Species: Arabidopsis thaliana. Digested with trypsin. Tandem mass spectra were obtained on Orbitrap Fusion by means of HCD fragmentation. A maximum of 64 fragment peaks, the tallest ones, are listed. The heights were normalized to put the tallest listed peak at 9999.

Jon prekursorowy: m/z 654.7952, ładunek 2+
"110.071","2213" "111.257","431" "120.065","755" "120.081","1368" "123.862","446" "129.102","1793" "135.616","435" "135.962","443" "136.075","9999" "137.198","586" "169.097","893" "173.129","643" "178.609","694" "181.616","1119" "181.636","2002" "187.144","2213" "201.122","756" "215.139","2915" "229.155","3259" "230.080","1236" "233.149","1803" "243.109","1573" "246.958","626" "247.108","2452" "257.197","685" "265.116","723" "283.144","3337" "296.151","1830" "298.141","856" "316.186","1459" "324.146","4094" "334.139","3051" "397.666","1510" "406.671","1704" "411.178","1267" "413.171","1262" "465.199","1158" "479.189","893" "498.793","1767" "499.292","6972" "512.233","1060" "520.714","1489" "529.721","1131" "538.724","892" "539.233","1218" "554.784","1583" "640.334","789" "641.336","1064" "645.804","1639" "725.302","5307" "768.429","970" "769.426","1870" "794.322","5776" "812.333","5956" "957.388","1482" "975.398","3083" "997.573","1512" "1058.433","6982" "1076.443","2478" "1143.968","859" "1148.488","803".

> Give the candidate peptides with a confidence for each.
HWSQDASYTLT
Estimated probability: 0.99

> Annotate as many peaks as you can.
110.071 → H immonium
120.065 → y1
136.075 → Y immonium
215.139 → y2-H2O
233.149 → y2
296.151 → a2
316.186 → y3-H2O
324.146 → b2
397.666 → b7-H2O²⁺
406.671 → b7²⁺
411.178 → b3
529.721 → b9-H2O²⁺
538.724 → b9²⁺
539.233 → b4
725.302 → b6
794.322 → b7-H2O
812.333 → b7
957.388 → b8-H2O
975.398 → b8
1058.433 → b9-H2O
1076.443 → b9